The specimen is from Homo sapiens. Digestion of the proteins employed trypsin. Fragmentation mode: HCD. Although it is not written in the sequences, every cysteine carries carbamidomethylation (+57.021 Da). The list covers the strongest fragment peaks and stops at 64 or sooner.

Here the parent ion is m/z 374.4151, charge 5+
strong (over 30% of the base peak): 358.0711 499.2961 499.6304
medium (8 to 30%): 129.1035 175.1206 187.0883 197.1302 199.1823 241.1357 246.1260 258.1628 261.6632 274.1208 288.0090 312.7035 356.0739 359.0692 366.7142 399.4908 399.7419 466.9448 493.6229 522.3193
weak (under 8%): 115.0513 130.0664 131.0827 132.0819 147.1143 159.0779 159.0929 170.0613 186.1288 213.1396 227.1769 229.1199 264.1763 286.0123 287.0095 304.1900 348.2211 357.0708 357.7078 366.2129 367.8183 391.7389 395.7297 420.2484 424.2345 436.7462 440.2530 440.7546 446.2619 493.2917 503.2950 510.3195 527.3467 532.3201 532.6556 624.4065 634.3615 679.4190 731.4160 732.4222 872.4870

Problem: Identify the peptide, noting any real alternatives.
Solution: SWVPKRQFGSAPPVRR
Confidence in the match: very strong

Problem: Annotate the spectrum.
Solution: 175.1206 [y1 +R]; 527.3467 [y4 +PVR]; 264.1763 [y4(2+)]; 312.7035 [y5(2+) +P]; 348.2211 [y6(2+) +A]; 391.7389 [y7(2+) +S]; 420.2484 [y8(2+) +G]; 466.9448 [y12(3+)]; 499.2961 [y13(3+) +P]; 532.3201 [y14(3+) +V]; 274.1208 [b2 +SW]; 510.3195 [y4-NH3]; 304.1900 [y5-NH3(2+)]; 246.1260 [a2]; 159.0929 [imm. W]; 499.6304 [y13(3+)+i]; 532.6556 [y14(3+)+i]

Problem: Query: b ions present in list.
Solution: b2.

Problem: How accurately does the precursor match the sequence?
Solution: Theoretical m/z 374.4139; mass error +3.3 ppm.

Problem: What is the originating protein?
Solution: Serine/threonine-protein kinase 40 (STK40, Q8N2I9), residues 397 to 412.

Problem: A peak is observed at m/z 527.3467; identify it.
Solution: The peak at m/z 527.3467 is assigned to y4, which represents the last 4 residues (PVRR), charge 1+.